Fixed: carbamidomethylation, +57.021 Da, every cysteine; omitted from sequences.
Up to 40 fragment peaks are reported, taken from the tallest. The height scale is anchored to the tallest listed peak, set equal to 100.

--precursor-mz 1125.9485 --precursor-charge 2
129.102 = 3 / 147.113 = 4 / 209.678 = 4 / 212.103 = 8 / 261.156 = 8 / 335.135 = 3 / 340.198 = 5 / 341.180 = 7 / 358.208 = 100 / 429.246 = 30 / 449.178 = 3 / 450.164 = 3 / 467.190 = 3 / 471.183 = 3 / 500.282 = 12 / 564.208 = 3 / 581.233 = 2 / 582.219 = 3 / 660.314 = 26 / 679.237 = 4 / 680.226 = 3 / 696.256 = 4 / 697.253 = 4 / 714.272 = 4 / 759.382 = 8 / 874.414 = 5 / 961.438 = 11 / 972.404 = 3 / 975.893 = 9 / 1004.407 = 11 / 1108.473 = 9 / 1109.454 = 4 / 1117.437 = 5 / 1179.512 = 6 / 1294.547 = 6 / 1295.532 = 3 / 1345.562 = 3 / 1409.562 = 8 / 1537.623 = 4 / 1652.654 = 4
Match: ENGPSNDQDDAM[Oxidation]SDVCAAPNK [99%]
Formula: C86H135N27O40S2 | Precursor mass error: +1.0 ppm | Bond coverage: 17 of 20 | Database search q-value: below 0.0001 | Observed mass: 2249.882 Da | Stretches of unproven order: E1-N2, P4-N6
Peak assignments:
129.102 = 3 y1-H2O / 147.113 = 4 y1 / 209.678 = 4 n/a / 212.103 = 8 internal PN / 261.156 = 8 y2 / 335.135 = 3 n/a / 340.198 = 5 y3-H2O / 341.180 = 7 y3-NH3 / 358.208 = 100 y3 / 429.246 = 30 y4 / 449.178 = 3 n/a / 450.164 = 3 n/a / 467.190 = 3 b5-H2O / 471.183 = 3 n/a / 500.282 = 12 y5 / 564.208 = 3 n/a / 581.233 = 2 b6-H2O / 582.219 = 3 b6-NH3 / 660.314 = 26 y6 / 679.237 = 4 n/a / 680.226 = 3 n/a / 696.256 = 4 b7-H2O / 697.253 = 4 n/a / 714.272 = 4 b7 / 759.382 = 8 y7 / 874.414 = 5 y8 / 961.438 = 11 y9 / 972.404 = 3 y19-CH4SO(2+) / 975.893 = 9 y18(2+) / 1004.407 = 11 y19(2+) / 1108.473 = 9 y10 / 1109.454 = 4 n/a / 1117.437 = 5 parent-NH3(2+) / 1179.512 = 6 y11 / 1294.547 = 6 y12 / 1295.532 = 3 n/a / 1345.562 = 3 y13-CH4SO / 1409.562 = 8 y13 / 1537.623 = 4 y14 / 1652.654 = 4 y15

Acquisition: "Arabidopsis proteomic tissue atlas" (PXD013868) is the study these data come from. Sample origin: Arabidopsis thaliana. Recorded for this sample: strain: Columbia-0; genotype: wild type. Proteins were proteolysed with trypsin. The spectra come from Q Exactive HF, and fragmentation was by HCD.